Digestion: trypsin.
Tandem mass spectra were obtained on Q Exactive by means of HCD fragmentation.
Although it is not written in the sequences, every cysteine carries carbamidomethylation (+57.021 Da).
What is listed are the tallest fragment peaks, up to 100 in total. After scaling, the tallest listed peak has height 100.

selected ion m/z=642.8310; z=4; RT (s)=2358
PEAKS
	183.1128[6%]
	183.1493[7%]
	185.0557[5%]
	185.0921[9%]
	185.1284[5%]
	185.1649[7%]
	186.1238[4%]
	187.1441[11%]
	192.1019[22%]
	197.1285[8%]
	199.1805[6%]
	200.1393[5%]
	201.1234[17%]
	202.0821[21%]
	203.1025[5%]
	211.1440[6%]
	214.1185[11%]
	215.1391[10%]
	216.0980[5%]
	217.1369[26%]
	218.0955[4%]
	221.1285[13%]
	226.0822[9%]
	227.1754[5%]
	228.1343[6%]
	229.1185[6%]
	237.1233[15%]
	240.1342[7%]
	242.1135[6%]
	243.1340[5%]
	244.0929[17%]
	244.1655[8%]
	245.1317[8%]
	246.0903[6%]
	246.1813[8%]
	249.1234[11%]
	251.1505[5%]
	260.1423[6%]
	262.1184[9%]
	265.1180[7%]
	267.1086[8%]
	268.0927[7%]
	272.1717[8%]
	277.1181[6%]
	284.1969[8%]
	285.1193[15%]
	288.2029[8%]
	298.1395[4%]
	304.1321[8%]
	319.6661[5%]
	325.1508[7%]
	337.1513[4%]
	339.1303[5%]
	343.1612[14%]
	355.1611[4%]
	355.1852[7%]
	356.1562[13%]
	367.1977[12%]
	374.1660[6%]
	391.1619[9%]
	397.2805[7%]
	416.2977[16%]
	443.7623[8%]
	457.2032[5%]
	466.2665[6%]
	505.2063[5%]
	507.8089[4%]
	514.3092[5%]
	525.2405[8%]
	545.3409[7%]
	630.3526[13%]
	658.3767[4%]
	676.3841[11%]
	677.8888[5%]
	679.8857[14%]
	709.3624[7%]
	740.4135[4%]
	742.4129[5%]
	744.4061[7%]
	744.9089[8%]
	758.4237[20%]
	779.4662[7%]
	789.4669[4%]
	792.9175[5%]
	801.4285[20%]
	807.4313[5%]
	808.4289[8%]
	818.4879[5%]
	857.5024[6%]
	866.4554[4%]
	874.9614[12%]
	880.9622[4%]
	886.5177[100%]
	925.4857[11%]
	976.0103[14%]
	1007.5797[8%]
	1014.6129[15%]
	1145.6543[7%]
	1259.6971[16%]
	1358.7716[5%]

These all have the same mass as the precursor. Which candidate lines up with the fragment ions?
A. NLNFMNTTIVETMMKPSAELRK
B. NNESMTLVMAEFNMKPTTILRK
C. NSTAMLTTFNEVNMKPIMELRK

C, namely NSTAMLTTFNEVNMKPIMELRK. Matched b and y ions per candidate: 3 for A, 1 for B and 21 for C.

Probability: 99%
Identified fragments:
416.2977: y3
545.3409: y4
676.3841: y5
789.4669: y6
886.5177: y7
443.7623: y7++
1014.6129: y8
507.8089: y8++
1145.6543: y9
1259.6971: y10
630.3526: y10++
1358.7716: y11
679.8857: y11++
744.4061: y12++
801.4285: y13++
874.9614: y14++
925.4857: y15++
976.0103: y16++
202.0821: b2
374.1660: b4
505.2063: b5
200.1393: y3-NH3++
658.3767: y5-H2O
792.9175: y13-NH3++
866.4554: y14-NH3++
185.0557: b2-NH3
285.1193: b3-H2O
356.1562: b4-H2O
304.1321: TAM internal
325.1508: NEV-H2O internal
343.1612: NEV internal
391.1619: FNE internal
457.2032: NEVN internal
740.4135: PIMELR internal
744.9089: y12++ isotope